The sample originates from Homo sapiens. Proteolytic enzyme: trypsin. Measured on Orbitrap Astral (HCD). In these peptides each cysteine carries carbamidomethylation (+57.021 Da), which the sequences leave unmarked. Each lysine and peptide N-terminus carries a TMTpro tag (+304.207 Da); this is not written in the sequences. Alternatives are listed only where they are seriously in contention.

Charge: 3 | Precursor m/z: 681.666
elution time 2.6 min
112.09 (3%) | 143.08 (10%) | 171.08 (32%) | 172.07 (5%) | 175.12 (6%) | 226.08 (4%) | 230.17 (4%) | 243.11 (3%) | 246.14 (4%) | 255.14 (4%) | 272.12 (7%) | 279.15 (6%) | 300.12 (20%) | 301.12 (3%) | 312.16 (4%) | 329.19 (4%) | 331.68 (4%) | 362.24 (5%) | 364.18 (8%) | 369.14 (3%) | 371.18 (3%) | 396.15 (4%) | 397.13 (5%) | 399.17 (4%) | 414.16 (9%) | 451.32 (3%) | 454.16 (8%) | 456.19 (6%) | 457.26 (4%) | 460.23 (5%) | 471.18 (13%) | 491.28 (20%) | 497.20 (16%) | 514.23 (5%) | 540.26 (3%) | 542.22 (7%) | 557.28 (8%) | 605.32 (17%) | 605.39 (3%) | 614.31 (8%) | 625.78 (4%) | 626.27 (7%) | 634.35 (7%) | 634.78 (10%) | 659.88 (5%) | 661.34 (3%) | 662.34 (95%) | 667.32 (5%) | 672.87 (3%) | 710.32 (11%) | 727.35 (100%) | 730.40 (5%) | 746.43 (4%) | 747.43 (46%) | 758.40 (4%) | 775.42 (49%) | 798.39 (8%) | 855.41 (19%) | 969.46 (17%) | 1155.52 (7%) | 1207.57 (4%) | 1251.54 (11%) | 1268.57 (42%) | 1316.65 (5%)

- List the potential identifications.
  GENGLP(ox)GENGAP(ox)GPMGPR [0.90]

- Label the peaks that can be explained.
  112.09 imm R-NH3 | 143.08 int P(ox)G-CO | 171.08 int P(ox)G | 172.07 int NG | 175.12 y1 | 243.11 int NGA | 255.14 y2-NH3 | 279.15 y5++ | 300.12 int P(ox)GE | 312.16 y3-NH3 | 329.19 y3 | 364.18 y7++ | 399.17 int P(ox)GPM | 414.16 int P(ox)GEN | 456.19 int P(ox)GPMG | 460.23 y4 | 471.18 int P(ox)GENG | 491.28 b2 | 540.26 y5-NH3 | 542.22 int P(ox)GENGA | 557.28 y5 | 605.32 b3 | 614.31 y6 | 625.78 y13-H2O++ | 626.27 y13-NH3++ | 634.35 a4 | 634.78 y13++ | 662.34 b4 | 710.32 y7-NH3 | 727.35 y7 | 747.43 a5 | 758.40 b5-NH3 | 775.42 b5 | 798.39 y8 | 855.41 y9 | 969.46 y10 | 1155.52 y12 | 1251.54 y13-NH3 | 1268.57 y13 | 1316.65 b11

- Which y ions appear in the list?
  y1, y3, y4, y5, y6, y7, y8, y9, y10, y12 and y13.

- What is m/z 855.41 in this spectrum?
  You are looking at y9 at m/z 855.41, which corresponds to the last 9 residues (GAPGPMGPR), charge 1+.